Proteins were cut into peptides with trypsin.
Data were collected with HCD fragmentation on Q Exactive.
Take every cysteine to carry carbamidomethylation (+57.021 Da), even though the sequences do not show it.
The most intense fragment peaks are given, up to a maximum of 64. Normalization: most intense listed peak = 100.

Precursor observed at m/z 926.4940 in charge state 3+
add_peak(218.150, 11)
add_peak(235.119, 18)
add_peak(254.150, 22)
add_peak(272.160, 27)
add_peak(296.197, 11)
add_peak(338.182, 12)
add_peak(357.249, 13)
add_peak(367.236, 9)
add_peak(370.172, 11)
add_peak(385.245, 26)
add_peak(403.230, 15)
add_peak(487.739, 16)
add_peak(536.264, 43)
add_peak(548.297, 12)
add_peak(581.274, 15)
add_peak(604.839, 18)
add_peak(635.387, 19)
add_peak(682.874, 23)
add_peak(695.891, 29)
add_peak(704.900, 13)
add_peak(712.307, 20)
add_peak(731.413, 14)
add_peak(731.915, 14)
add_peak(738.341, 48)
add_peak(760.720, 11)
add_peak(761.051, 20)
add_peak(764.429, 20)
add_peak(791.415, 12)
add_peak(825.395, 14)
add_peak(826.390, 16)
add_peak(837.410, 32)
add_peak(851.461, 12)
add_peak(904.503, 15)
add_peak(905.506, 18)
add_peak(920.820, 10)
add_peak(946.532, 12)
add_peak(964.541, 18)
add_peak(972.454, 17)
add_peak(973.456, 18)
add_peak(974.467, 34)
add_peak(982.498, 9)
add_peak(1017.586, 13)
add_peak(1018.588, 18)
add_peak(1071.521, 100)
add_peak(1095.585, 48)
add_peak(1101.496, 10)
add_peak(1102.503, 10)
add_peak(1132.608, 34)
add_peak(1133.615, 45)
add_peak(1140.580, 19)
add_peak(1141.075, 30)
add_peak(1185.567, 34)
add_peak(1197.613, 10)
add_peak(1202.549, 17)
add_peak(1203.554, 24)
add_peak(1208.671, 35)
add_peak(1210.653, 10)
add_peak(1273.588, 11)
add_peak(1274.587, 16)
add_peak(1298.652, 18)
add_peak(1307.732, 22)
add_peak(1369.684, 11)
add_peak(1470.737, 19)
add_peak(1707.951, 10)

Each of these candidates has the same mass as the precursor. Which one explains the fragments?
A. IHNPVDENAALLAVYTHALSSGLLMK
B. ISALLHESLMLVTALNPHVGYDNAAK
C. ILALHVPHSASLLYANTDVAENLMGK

ISALLHESLMLVTALNPHVGYDNAAK, labeled B. Matched b and y ions: 0 for A, 25 for B and 0 for C.

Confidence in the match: very strong
Marked peaks:
y2 218.15
y4 403.23
y7 738.34
y8 837.41
y9 974.47
y9^2 487.74
y10 1071.52
y10^2 536.26
y11 1185.57
y12 1298.65
y13 1369.68
y14 1470.74
y21^2 1140.58
b3 272.16
b4 385.25
b6 635.39
b7 764.43
b8 851.46
b9 964.54
b10 1095.59
b10^2 548.30
b11 1208.67
b11^2 604.84
b12 1307.73
b13^2 704.90
b3-18 254.15
b4-18 367.24
b9-18 946.53
b13-18^2 695.89
b14-18^2 731.41
a4 357.25
p-17^3 920.82
int. PH 235.12
b14-18^2 isotope 731.92
y21^2 isotope 1141.08